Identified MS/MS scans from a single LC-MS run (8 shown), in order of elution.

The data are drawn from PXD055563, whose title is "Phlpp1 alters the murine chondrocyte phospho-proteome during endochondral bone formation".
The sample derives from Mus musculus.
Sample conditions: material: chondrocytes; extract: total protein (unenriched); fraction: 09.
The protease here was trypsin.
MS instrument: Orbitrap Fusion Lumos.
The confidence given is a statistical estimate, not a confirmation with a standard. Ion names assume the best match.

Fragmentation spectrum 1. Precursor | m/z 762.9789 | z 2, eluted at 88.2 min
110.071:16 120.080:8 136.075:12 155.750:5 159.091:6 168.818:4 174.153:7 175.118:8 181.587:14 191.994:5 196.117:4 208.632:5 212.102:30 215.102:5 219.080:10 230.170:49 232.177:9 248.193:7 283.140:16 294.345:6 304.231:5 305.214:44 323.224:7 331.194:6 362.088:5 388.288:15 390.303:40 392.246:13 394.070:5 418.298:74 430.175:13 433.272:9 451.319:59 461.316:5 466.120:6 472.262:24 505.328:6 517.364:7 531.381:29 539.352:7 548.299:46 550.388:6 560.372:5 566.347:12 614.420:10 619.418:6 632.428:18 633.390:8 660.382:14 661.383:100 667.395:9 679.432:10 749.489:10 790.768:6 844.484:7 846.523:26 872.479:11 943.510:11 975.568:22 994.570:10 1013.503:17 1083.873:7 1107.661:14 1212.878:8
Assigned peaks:
- 451.319: y1 +K[+304.2071]
- 550.388: y2 +V
- 679.432: y3 +E
- 994.570: y6 +TVD
- 1107.661: y7 +L
- 418.298: b1 +[+304.2071]-I
- 531.381: b2 +L
- 632.428: b3 +T
- 846.523: b5 +VD
- 975.568: b6 +E
- 614.420: b3-H2O
- 390.303: a1
- 305.214: cleaved tag
Putative peptide: [+304.2071]-ILTVDEVK[+304.2071] (98%)
PTMs: a TMTpro tag on the N-terminus and a TMTpro tag on K8
Formula: C57[13C]14H123N11[15N]4O20
Precursor error: +0.8 ppm
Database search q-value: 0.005
Protein match: UDP-glucose:glycoprotein glucosyltransferase 1 (Uggt2, E9Q4X2)
Protein positions: 560-567

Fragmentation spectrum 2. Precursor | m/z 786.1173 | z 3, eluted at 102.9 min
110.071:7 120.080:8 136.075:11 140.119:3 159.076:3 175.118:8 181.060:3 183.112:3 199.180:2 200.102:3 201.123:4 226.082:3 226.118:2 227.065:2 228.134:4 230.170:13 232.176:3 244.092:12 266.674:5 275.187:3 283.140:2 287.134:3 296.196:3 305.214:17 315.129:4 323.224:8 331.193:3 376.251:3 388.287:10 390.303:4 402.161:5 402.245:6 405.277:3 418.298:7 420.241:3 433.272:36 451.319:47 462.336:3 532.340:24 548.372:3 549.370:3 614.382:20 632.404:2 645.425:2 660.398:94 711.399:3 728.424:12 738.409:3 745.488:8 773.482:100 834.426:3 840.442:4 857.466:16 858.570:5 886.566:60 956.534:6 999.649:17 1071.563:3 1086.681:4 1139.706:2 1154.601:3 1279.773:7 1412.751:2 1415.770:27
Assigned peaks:
- 451.319: y1 +K[+304.2071]
- 614.382: y2 +Y
- 728.424: y3 +N
- 857.466: y4 +E
- 956.534: y5 +V
- 1071.563: y6 +D
- 433.272: b1 +[+304.2071]-Q
- 532.340: b2 +V
- 660.398: b3 +Q
- 773.482: b4 +L
- 886.566: b5 +L
- 999.649: b6 +I
- 1086.681: b7 +S
- 711.399: y3-NH3
- 840.442: y4-NH3
- 1139.706: b8-H2O
- 405.277: a1
- 632.404: a3
- 745.488: a4
- 858.570: a5
- 159.076: internal-SA
- 183.112: internal-IS-H2O
- 200.102: internal-AQ
- 201.123: internal-IS
- 228.134: internal-VQ
- 244.092: internal-QD
- 287.134: internal-SAQ
- 315.129: internal-AQD
- 402.161: internal-SAQD
- 136.075: Y immonium
- 305.214: cleaved tag
Putative peptide: [+304.2071]-QVQLLISAQDVENYK[+304.2071] (99%)
PTMs: a TMTpro tag on the N-terminus and a TMTpro tag on K15
Formula: C93[13C]14H176N22[15N]4O32
Precursor error: +0.2 ppm
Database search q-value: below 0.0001
Protein match: Inositol 1,4,5-trisphosphate-gated calcium channel ITPR3 (Itpr3, P70227)
Protein positions: 1094-1108

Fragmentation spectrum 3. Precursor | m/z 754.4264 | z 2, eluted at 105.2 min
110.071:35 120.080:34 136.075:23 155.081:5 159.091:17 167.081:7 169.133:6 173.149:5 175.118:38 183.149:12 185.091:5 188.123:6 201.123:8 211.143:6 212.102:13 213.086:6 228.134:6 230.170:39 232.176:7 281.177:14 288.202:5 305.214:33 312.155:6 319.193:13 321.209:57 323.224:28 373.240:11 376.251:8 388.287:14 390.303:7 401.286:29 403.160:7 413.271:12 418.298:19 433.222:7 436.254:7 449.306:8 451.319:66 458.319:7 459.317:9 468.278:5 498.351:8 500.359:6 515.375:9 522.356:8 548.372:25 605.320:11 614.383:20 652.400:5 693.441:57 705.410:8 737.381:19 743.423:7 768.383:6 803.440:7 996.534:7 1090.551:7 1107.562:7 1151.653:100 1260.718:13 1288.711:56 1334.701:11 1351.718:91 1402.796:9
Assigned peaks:
- 175.118: y1 +R
- 288.202: y2 +L
- 401.286: y3 +L
- 803.440: y6 +TWD
- 1090.551: y9 +SAE
- 418.298: b1 +[+304.2071]-L
- 705.410: b4 +SAE
- 1107.562: b7 +TWD
- 390.303: a1
- 548.372: a3
- 159.091: W immonium
- 305.214: cleaved tag
Putative peptide: [+304.2071]-LSAETWDLLR (90%)
PTMs: a TMTpro tag on the N-terminus
Formula: C62[13C]7H111N15[15N]2O20
Precursor error: +1.0 ppm
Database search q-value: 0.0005
Protein match: G-protein-signaling modulator 1 (Gpsm1, Q6IR34)
Protein positions: 409-418

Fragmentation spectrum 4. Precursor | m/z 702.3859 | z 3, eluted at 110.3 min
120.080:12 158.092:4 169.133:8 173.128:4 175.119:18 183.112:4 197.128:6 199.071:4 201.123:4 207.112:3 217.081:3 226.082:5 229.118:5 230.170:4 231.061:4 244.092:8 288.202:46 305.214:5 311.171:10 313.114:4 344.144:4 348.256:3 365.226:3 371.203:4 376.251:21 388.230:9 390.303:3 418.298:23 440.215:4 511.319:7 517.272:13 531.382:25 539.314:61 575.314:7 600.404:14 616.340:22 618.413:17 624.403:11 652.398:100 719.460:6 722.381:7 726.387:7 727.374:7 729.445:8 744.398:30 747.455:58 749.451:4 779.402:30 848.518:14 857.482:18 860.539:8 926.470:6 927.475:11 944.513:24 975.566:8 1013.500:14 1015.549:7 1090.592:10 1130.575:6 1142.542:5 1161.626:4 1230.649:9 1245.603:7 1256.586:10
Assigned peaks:
- 175.119: y1 +R
- 388.230: y3 +NV
- 517.272: y4 +E
- 616.340: y5 +V
- 744.398: y6 +Q
- 857.482: y7 +L
- 944.513: y8 +S
- 1015.549: y9 +A
- 1130.575: y10 +D
- 1245.603: y11 +D
- 418.298: b1 +[+304.2071]-L
- 531.382: b2 +L
- 618.413: b3 +S
- 747.455: b4 +E
- 860.539: b5 +L
- 975.566: b6 +D
- 1090.592: b7 +D
- 1161.626: b8 +A
- 158.092: y1-NH3
- 371.203: y3-NH3
- 726.387: y6-H2O
- 727.374: y6-NH3
- 600.404: b3-H2O
- 729.445: b4-H2O
- 1230.649: b9-H2O
- 390.303: a1
- 719.460: a4
- 173.128: internal-LS-CO
- 183.112: internal-LS-H2O
- 199.071: internal-SE-H2O
- 201.123: internal-LS
- 217.081: internal-SE
- 226.082: internal-EN-H2O
- 229.118: internal-LD
- 231.061: internal-DD
- 244.092: internal-EN
- 344.144: internal-LDD
- 305.214: cleaved tag
Putative peptide: [+304.2071]-LLSELDDASLQVENVR (99%)
PTMs: a TMTpro tag on the N-terminus
Formula: C84[13C]7H154N22[15N]2O32
Precursor error: +1.1 ppm
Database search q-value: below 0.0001
Protein match: Utrophin (Utrn, E9Q6R7)
Protein positions: 1693-1708
Another precursor seems to contribute: [+304.2071]-AYLPVNESFGFTADLR (3+, m/z 702.04): y2 288.202, b2 539.314, y5 575.314, b3 652.398, y6 722.381, b4 749.451, y7 779.402, b5 848.518, y8 926.470, y9 1013.500, y10 1142.542, y11 1256.586

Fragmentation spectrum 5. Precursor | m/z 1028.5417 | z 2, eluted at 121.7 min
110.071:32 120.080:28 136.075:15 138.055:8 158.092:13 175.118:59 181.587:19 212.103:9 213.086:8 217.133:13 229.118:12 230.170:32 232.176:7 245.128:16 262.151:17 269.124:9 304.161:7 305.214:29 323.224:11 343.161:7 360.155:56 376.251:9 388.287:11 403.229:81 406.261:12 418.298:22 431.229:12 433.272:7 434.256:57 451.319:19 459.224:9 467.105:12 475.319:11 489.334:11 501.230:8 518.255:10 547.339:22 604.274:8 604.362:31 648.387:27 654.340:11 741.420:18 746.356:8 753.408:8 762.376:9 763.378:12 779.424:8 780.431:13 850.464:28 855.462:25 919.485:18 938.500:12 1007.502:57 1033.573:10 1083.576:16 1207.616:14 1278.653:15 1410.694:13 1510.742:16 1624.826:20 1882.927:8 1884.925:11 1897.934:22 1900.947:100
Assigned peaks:
- 175.118: y1 +R
- 304.161: y2 +E
- 403.229: y3 +V
- 518.255: y4 +D
- 762.376: y6 +PF
- 434.256: b1 +[+304.2071]-E
- 547.339: b2 +L
- 648.387: b3 +T
- 779.424: b4 +M
- 850.464: b5 +A
- 158.092: y1-NH3
- 501.230: y4-NH3
- 919.485: b6-H2O
- 406.261: a1
- 360.155: internal-PFD
- 459.224: internal-PFDV
- 604.274: internal-PFPFD
- 120.080: F immonium
- 305.214: cleaved tag
Putative peptide: [+304.2071]-ELTMASLPFPFDVER (99%)
PTMs: a TMTpro tag on the N-terminus
Formula: C88[13C]7H147N19[15N]2O27S
Precursor error: +0.8 ppm
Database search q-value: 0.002
Protein match: 5'-3' exoribonuclease 2 (Xrn2, Q9DBR1)
Protein positions: 316-330

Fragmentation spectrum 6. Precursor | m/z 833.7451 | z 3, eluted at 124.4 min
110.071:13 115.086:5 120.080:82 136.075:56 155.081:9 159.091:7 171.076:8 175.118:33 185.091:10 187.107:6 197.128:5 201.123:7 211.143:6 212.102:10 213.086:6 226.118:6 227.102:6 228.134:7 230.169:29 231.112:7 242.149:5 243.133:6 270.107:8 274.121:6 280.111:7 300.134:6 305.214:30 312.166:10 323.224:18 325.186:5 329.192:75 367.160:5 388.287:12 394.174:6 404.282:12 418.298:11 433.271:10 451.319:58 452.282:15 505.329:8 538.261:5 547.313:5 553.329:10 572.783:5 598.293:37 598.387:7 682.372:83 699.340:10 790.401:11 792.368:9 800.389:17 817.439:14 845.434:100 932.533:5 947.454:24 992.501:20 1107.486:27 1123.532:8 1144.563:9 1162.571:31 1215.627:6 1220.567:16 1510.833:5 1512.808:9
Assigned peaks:
- 175.118: y1 +R
- 329.192: y3 +GP
- 598.293: y6 +PGD
- 699.340: y7 +T
- 800.389: y8 +T
- 947.454: y9 +F
- 1107.486: y10 +C[+57.0215]
- 1220.567: y11 +L
- 452.282: b1 +[+304.2071]-F
- 553.329: b2 +T
- 682.372: b3 +E
- 845.434: b4 +Y
- 992.501: b5 +F
- 312.166: y3-NH3
- 1162.571: b7-H2O
- 817.439: a4
- 155.081: internal-PG
- 187.107: internal-SV
- 270.107: internal-PGD
- 274.121: internal-LC[+57.0215]
- 120.080: F immonium
- 136.075: Y immonium
- 305.214: cleaved tag
Putative peptide: [+304.2071]-FTEYFTSVLC[+57.0215]FTTPGDGPR (99%)
PTMs: a TMTpro tag on the N-terminus and carbamidomethylation on C10
Formula: C108[13C]7H168N24[15N]2O34S
Precursor error: +0.9 ppm
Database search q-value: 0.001
Protein match: Protein sidekick-2 (Sdk2, Q6V4S5)
Protein positions: 868-886

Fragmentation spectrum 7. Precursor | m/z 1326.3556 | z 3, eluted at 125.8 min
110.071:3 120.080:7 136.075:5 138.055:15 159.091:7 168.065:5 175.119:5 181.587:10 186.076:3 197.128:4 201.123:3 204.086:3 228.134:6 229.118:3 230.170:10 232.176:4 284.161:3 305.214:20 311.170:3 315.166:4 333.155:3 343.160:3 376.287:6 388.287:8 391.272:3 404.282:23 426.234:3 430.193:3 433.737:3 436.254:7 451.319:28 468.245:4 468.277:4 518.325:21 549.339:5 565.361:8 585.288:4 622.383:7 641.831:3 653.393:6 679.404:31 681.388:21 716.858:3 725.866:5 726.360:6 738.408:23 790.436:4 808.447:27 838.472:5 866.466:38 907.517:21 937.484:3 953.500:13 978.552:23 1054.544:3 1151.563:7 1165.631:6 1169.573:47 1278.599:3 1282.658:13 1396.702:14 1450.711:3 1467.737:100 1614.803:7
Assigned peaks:
- 451.319: y1 +K[+304.2071]
- 565.361: y2 +N
- 622.383: y3 +G
- 679.404: y4 +G
- 808.447: y5 +E
- 907.517: y6 +V
- 978.552: y7 +A
- 404.282: b1 +[+304.2071]-V
- 518.325: b2 +N
- 681.388: b3 +Y
- 738.408: b4 +G
- 866.466: b5 +Q
- 953.500: b6 +S
- 1054.544: b7 +T
- 1169.573: b8 +D
- 1282.658: b9 +I
- 1396.702: b10 +N
- 1467.737: b11 +A
- 1614.803: b12 +F
- 790.436: y5-H2O
- 1151.563: b8-H2O
- 1450.711: b11-NH3
- 376.287: a1
- 653.393: a3
- 838.472: a5
- 201.123: internal-SL
- 228.134: internal-IN
- 229.118: internal-DI
- 315.166: internal-SNL
- 333.155: internal-NAF
- 343.160: internal-DIN
- 430.193: internal-DSNL
- 120.080: F immonium
- 136.075: Y immonium
- 159.091: W immonium
- 305.214: cleaved tag
Putative peptide: [+304.2071]-VNYGQSTDINAFVGAVSLTAADSNLWAVEGGNK[+304.2071] (99%)
PTMs: a TMTpro tag on the N-terminus and a TMTpro tag on K33
Formula: C163[13C]14H276N42[15N]4O57
Precursor error: -0.3 ppm
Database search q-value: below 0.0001
Protein match: Prenylcysteine oxidase 1 (Pcyox1, Q9CQF9)
Protein positions: 223-255

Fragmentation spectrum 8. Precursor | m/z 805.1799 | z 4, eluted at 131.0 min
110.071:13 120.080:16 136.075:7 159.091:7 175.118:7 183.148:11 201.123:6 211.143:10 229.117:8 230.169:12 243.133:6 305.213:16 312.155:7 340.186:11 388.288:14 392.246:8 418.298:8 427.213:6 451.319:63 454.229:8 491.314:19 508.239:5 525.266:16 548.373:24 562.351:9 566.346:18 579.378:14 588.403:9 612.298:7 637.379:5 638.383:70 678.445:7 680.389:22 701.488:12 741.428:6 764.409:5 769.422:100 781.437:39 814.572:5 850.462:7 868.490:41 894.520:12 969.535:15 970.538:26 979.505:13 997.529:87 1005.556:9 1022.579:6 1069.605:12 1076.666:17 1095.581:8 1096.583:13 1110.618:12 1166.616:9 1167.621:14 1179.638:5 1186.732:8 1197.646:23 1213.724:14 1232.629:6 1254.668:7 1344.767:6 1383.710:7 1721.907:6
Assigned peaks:
- 451.319: y1 +K[+304.2071]
- 566.346: y2 +D
- 680.389: y3 +N
- 781.437: y4 +T
- 894.520: y5 +L
- 1022.579: y6 +Q
- 1254.668: y8 +TM
- 1383.710: y9 +E
- 392.246: b1 +[+304.2071]-S
- 491.314: b2 +V
- 638.383: b3 +F
- 769.422: b4 +M
- 868.490: b5 +V
- 997.529: b6 +E
- 1110.618: b7 +I
- 1197.646: b8 +S
- 1721.907: b13
- 764.409: y4-NH3
- 1005.556: y6-NH3
- 1179.638: b8-H2O
- 741.428: a4
- 183.148: internal-PL-CO
- 201.123: internal-IS
- 211.143: internal-PL
- 229.117: internal-VE
- 243.133: internal-EI
- 340.186: internal-PLE
- 454.229: internal-PLEN
- 525.266: internal-PLENA
- 120.080: F immonium
- 305.213: cleaved tag
Putative peptide: [+304.2071]-SVFMVEISPLENAIETMQLTNDK[+304.2071] (99%)
PTMs: a TMTpro tag on the N-terminus and a TMTpro tag on K23
Formula: C129[13C]14H235N29[15N]4O45S2
Precursor error: -0.1 ppm
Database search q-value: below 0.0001
Protein match: Dedicator of cytokinesis protein 1 (Dock1, Q8BUR4)
Protein positions: 1481-1503
Another precursor seems to contribute: [+304.2071]-LGLILFDHMVPLVEEINR (3+, m/z 804.79): y1 175.118, b3 588.403, b4 701.488, b5 814.572, y8 969.535, b7 1076.666, b8 1213.724, b9 1344.767